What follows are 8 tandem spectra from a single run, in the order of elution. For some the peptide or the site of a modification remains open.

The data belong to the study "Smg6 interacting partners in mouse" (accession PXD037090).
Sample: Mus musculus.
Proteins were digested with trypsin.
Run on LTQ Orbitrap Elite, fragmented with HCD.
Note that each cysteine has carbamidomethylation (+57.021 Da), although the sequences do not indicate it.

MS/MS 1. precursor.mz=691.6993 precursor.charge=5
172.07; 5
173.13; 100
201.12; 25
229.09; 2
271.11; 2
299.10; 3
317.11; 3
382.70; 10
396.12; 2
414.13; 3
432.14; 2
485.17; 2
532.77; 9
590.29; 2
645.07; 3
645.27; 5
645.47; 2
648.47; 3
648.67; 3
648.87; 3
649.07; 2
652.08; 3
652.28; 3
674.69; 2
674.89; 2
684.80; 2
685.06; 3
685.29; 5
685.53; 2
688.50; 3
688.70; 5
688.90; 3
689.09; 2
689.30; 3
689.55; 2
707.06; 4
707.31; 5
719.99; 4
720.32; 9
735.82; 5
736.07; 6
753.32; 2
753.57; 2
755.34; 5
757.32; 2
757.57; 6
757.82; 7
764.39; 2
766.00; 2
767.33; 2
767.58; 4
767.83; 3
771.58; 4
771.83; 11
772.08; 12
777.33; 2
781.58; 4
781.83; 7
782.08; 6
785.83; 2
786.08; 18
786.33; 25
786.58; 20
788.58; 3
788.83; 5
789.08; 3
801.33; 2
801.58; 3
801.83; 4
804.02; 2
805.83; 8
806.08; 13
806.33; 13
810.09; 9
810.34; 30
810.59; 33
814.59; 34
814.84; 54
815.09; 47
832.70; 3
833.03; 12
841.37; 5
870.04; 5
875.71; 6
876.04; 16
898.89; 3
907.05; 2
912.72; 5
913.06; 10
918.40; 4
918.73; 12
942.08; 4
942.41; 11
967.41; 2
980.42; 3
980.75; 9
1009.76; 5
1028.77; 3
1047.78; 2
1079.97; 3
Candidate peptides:
#1 SLNGGSDAQESNHPQHNGDSNEDGKDSREASSK	0.90
Explained peaks:
m/z 173.13: a2
m/z 201.12: b2
m/z 229.09: internal NGG
m/z 299.10: internal DSN-H2O
m/z 317.11: internal DSN
m/z 382.70: y7++
m/z 532.77: y10++
m/z 590.29: y11++
m/z 719.99: y20+++
m/z 720.32: y20+++ isotope
m/z 753.32: b15-NH3++
m/z 755.34: y14++
m/z 764.39: y7
m/z 832.70: y23+++
m/z 841.37: y16++
m/z 875.71: y24+++
m/z 876.04: y24+++ isotope
m/z 918.40: y25+++
m/z 942.08: y26+++
m/z 942.41: y26+++ isotope
m/z 980.42: y27+++
m/z 980.75: y27+++ isotope

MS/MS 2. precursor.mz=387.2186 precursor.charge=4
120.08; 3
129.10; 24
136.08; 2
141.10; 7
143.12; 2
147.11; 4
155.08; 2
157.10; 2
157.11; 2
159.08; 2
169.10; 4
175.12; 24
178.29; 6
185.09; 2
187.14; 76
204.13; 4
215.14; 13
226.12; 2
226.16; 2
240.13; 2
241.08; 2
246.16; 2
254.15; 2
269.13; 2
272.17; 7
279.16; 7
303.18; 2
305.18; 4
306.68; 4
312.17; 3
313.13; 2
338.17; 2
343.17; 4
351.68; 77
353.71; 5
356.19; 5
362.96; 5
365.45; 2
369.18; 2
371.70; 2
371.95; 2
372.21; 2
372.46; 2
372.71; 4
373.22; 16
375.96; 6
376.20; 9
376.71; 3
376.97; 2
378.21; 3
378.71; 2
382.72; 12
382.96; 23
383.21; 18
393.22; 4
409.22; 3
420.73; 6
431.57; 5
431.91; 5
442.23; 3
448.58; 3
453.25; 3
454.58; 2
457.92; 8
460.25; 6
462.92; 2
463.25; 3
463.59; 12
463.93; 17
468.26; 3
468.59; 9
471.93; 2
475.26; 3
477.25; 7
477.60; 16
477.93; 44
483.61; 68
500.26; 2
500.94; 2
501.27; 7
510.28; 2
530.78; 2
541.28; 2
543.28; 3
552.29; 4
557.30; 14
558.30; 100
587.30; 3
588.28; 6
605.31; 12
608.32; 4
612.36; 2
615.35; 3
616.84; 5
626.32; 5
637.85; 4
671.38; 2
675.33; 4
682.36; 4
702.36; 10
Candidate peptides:
#1 (ac)-MVLAAVPAPPPTSPR	0.45
#2 none of these	0.55
Explained peaks:
m/z 157.11: y1-H2O
m/z 175.12: y1
m/z 272.17: y2
m/z 279.16: y5++
m/z 382.72: parent-H2O++++
m/z 382.96: parent-NH3++++
m/z 383.21: parent-NH3++++ isotope
m/z 460.25: y4
m/z 501.27: y10-NH3++
m/z 510.28: b5-H2O
m/z 557.30: y5

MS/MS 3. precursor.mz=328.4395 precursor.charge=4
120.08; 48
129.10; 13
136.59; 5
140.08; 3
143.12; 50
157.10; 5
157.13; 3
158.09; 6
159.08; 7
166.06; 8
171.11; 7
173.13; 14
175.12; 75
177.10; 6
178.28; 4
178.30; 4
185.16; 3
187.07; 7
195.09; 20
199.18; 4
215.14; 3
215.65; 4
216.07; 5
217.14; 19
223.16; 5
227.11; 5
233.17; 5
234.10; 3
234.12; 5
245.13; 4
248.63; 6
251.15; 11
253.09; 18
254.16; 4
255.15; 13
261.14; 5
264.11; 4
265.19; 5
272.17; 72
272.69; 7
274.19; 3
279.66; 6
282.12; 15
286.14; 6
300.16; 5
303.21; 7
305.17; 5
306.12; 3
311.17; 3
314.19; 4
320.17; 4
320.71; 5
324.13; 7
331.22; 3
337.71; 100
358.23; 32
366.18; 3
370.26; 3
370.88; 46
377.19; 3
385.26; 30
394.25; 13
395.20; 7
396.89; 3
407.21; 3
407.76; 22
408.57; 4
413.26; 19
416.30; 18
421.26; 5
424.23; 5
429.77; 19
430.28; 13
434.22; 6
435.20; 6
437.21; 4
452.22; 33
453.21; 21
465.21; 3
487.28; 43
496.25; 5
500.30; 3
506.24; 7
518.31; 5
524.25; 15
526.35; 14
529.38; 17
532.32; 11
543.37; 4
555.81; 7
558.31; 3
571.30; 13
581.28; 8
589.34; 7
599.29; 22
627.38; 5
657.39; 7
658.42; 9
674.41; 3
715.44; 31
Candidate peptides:
#1 SLHDAIMIVRR	0.99
Explained peaks:
m/z 158.09: y1-NH3
m/z 173.13: a2
m/z 175.12: y1
m/z 215.65: y3++
m/z 227.11: b4++
m/z 300.16: internal DAI
m/z 314.19: y2-NH3
m/z 320.17: b3-H2O
m/z 324.13: internal HDA
m/z 331.22: y2
m/z 337.71: y5++
m/z 366.18: internal LHD
m/z 370.88: y9+++
m/z 394.25: y6++
m/z 408.57: y10+++
m/z 413.26: y3-NH3
m/z 421.26: y7-NH3++
m/z 429.77: y7++
m/z 435.20: b4-H2O
m/z 437.21: internal LHDA
m/z 453.21: b4
m/z 487.28: y8++
m/z 496.25: a5
m/z 500.30: internal MIVR
m/z 506.24: b5-H2O
m/z 524.25: b5
m/z 526.35: y4-NH3
m/z 543.37: y4
m/z 555.81: y9++
m/z 657.39: y5-NH3
m/z 674.41: y5

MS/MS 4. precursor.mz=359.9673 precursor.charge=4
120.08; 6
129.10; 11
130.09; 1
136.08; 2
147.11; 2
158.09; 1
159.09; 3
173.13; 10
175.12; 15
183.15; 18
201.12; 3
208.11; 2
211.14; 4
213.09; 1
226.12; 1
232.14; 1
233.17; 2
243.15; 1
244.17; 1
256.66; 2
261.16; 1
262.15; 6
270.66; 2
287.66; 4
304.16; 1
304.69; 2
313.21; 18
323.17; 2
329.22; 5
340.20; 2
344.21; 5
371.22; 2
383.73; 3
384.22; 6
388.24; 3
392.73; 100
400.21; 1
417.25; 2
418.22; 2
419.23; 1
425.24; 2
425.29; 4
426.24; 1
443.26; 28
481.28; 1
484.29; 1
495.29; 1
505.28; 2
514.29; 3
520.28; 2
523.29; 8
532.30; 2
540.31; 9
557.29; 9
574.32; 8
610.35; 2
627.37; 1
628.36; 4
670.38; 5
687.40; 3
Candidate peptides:
#1 SLKNPIPLWGRR	0.99
Explained peaks:
m/z 130.09: y3+++
m/z 158.09: y1-NH3
m/z 159.09: immonium W
m/z 173.13: a2
m/z 175.12: y1
m/z 183.15: internal PI-CO
m/z 201.12: b2
m/z 211.14: internal PI
m/z 243.15: internal KN
m/z 262.15: b5-NH3++
m/z 270.66: b5++
m/z 287.66: y4++
m/z 329.22: b3
m/z 340.20: internal KNP
m/z 344.21: y5++
m/z 371.22: y3-NH3
m/z 384.22: y6-NH3++
m/z 388.24: y3
m/z 392.73: y6++
m/z 400.21: internal WGR
m/z 426.24: b4-NH3
m/z 443.26: b4
m/z 523.29: b5-NH3
m/z 540.31: b5
m/z 557.29: y4-NH3
m/z 574.32: y4
m/z 610.35: internal PLWGR
m/z 670.38: y5-NH3
m/z 687.40: y5

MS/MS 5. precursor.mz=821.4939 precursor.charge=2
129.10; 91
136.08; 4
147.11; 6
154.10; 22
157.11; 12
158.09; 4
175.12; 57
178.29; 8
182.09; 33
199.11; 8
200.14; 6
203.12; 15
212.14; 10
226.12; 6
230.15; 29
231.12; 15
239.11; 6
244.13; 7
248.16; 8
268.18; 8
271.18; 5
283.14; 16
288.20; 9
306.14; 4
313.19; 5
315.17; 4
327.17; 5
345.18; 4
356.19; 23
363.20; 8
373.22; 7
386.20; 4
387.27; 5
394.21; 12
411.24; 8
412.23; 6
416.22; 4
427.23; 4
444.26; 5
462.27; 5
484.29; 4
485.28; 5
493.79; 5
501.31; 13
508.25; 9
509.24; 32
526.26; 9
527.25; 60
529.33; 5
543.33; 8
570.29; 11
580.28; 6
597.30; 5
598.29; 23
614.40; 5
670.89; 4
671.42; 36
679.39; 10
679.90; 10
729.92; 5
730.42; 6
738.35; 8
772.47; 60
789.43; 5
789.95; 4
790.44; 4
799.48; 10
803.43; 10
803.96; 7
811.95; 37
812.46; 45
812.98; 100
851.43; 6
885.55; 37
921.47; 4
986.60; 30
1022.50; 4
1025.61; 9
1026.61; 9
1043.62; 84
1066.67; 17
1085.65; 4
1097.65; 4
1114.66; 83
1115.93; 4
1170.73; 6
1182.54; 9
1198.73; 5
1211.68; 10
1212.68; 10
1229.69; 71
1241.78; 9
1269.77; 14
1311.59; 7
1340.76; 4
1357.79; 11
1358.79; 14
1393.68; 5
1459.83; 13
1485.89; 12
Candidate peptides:
#1 RKQYPISLVLAPTR	0.99
Explained peaks:
m/z 136.08: immonium Y
m/z 157.11: y1-H2O
m/z 158.09: y1-NH3
m/z 175.12: y1
m/z 268.18: b2-NH3
m/z 356.19: y3-NH3
m/z 373.22: y3
m/z 427.23: y4-NH3
m/z 444.26: y4
m/z 485.28: b8-NH3++
m/z 493.79: b8++
m/z 543.33: b9++
m/z 670.89: y12-NH3++
m/z 679.39: y12++
m/z 679.90: y12++ isotope
m/z 812.98: parent-NH3++
m/z 1066.67: y10
m/z 1085.65: b9
m/z 1170.73: a10
m/z 1198.73: b10
m/z 1212.68: y11-NH3
m/z 1269.77: b11
m/z 1340.76: y12-NH3
m/z 1357.79: y12
m/z 1358.79: y12 isotope
m/z 1485.89: y13

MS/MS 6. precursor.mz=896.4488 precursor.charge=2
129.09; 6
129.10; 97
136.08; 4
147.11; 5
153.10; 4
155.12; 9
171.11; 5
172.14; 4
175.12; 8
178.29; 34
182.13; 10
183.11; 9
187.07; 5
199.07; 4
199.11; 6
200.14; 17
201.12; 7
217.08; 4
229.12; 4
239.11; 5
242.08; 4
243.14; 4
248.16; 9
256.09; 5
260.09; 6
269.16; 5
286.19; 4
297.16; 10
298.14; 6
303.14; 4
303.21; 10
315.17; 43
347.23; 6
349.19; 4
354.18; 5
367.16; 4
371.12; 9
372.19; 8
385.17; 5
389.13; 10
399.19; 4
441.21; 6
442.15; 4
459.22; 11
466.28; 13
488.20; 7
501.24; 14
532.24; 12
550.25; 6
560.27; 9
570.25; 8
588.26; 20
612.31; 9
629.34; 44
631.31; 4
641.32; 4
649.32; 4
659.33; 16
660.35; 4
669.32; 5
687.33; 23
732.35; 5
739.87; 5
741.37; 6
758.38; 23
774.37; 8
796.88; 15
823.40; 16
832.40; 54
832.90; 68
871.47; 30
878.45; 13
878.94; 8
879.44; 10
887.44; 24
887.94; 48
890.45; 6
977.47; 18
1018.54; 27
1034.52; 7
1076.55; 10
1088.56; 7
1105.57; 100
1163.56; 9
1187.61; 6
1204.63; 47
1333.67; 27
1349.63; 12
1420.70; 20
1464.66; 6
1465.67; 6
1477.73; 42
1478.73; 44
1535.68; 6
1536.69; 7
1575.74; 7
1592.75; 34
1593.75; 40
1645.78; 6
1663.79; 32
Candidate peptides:
#1 KADGSEVSFLEYYRK	0.99
Explained peaks:
m/z 129.10: y1-H2O
m/z 136.08: immonium Y
m/z 147.11: y1
m/z 172.14: a2
m/z 182.13: b2-H2O
m/z 183.11: b2-NH3
m/z 187.07: internal AD
m/z 199.07: internal SE-H2O
m/z 200.14: b2
m/z 201.12: internal EV-CO
m/z 217.08: internal SE
m/z 229.12: internal EV
m/z 242.08: internal DGS-H2O
m/z 243.14: internal LE
m/z 260.09: internal DGS
m/z 286.19: y2-NH3
m/z 297.16: b3-H2O
m/z 298.14: b3-NH3
m/z 303.21: y2
m/z 315.17: b3
m/z 354.18: b4-H2O
m/z 372.19: b4
m/z 389.13: internal DGSE
m/z 441.21: b5-H2O
m/z 459.22: b5
m/z 466.28: y3
m/z 560.27: a6
m/z 570.25: b6-H2O
m/z 588.26: b6
m/z 612.31: y4-NH3
m/z 629.34: y4
m/z 659.33: a7
m/z 669.32: b7-H2O
m/z 687.33: b7
m/z 758.38: y5
m/z 774.37: b8
m/z 796.88: y13++
m/z 823.40: b14++
m/z 832.40: y14++
m/z 832.90: y14++ isotope
m/z 871.47: y6
m/z 887.44: parent-H2O++
m/z 887.94: parent-NH3++
m/z 1018.54: y7
m/z 1034.52: b10
m/z 1105.57: y8
m/z 1163.56: b11
m/z 1187.61: y9-NH3
m/z 1204.63: y9
m/z 1333.67: y10
m/z 1420.70: y11
m/z 1477.73: y12
m/z 1478.73: y12 isotope
m/z 1575.74: y13-NH3
m/z 1592.75: y13
m/z 1593.75: y13 isotope
m/z 1645.78: b14
m/z 1663.79: y14

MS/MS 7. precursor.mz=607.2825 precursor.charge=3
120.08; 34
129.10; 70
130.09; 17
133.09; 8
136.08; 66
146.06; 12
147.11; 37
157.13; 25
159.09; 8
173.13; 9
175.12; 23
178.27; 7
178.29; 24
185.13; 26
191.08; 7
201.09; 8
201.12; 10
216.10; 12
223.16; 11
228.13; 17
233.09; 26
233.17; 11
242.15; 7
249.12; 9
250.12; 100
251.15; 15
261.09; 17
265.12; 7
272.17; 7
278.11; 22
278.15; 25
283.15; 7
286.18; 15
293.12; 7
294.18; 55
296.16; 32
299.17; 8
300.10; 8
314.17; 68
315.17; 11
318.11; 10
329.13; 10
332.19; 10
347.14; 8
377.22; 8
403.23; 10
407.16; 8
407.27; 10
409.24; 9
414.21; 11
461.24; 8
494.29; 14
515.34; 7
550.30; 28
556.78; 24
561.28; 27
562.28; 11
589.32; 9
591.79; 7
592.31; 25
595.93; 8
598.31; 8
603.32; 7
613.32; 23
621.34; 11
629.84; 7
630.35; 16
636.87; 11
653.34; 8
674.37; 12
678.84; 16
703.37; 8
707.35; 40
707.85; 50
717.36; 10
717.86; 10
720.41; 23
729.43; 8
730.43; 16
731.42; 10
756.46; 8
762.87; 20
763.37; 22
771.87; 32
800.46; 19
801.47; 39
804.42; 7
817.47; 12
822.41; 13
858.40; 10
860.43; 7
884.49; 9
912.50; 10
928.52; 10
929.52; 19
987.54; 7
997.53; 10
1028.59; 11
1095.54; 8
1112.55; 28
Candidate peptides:
#1 NYEGMIDNYKSQVMK	0.99
Explained peaks:
m/z 129.10: y1-H2O
m/z 130.09: y1-NH3
m/z 136.08: immonium Y
m/z 147.11: y1
m/z 250.12: a2
m/z 261.09: b2-NH3
m/z 278.11: b2
m/z 278.15: y2
m/z 300.10: internal EGM-H2O
m/z 315.17: internal SQV
m/z 318.11: internal EGM
m/z 377.22: y3
m/z 407.16: b3
m/z 556.78: y9++
m/z 592.31: y5
m/z 613.32: y10++
m/z 678.84: y11++
m/z 707.35: y12++
m/z 707.85: y12++ isotope
m/z 720.41: y6
m/z 762.87: y13-H2O++
m/z 763.37: y13-NH3++
m/z 771.87: y13++
m/z 997.53: y8
m/z 1112.55: y9
Probably co-isolated: HIYFITGETKDQVANSAFVER, charge 4, m/z 607.06; its peaks: y1 175.12, b2 251.15, y3 403.23, y4 550.30, b4 561.28, y5 621.34, b5 674.37, y7 822.41

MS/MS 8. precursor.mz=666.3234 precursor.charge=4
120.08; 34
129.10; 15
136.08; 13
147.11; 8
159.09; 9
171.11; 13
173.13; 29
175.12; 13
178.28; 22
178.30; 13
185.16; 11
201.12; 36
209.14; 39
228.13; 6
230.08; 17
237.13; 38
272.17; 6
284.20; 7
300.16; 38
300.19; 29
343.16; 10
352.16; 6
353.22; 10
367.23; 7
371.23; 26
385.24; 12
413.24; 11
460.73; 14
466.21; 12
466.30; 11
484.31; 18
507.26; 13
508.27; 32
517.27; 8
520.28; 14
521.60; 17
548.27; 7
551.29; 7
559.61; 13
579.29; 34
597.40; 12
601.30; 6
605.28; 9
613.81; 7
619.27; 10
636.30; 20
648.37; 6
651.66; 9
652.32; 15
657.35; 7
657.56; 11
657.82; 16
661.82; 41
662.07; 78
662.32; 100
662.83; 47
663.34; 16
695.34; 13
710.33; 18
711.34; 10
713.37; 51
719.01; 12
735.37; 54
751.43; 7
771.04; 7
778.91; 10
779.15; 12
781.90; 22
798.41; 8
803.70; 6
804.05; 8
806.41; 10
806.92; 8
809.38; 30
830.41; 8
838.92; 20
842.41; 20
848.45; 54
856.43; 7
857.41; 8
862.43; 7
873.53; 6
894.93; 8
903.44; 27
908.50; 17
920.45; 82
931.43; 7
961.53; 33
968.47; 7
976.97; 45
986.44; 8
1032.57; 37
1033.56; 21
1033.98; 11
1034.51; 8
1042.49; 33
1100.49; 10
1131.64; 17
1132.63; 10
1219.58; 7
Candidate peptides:
#1 HVDNIMFENHTVADRFLDFWR	0.99
Explained peaks:
m/z 120.08: immonium F
m/z 159.09: immonium W
m/z 171.11: internal VA
m/z 175.12: y1
m/z 209.14: a2
m/z 228.13: internal NI
m/z 230.08: internal DN
m/z 237.13: b2
m/z 343.16: internal DNI
m/z 352.16: b3
m/z 466.21: b4
m/z 508.27: y3
m/z 520.28: y7++
m/z 521.60: y12+++
m/z 551.29: a5
m/z 559.61: y13+++
m/z 579.29: b5
m/z 605.28: y4-H2O
m/z 619.27: b10++
m/z 651.66: y15+++
m/z 661.82: parent-H2O++++
m/z 662.07: parent-NH3++++
m/z 662.32: parent-NH3++++ isotope
m/z 695.34: y16+++
m/z 710.33: b6
m/z 713.37: y11++
m/z 719.01: b18+++
m/z 771.04: y18+++
m/z 781.90: y12++
m/z 809.38: y19+++
m/z 830.41: y13-NH3++
m/z 838.92: y13++
m/z 842.41: y20+++
m/z 894.93: y14-NH3++
m/z 903.44: y14++
m/z 968.47: y15-NH3++
m/z 976.97: y15++
m/z 986.44: b8
m/z 1033.98: y16-NH3++
m/z 1042.49: y16++
m/z 1100.49: b9
Probably co-isolated: SLVALLVETQMK, charge 2, m/z 666.38; its peaks: y1 147.11, b2 201.12, b3 300.19, b4 371.23, b5 484.31, y4 507.26, b6 597.40, y5 636.30, y6 735.37, y7 848.45, y8 961.53, y9 1032.57, y10 1131.64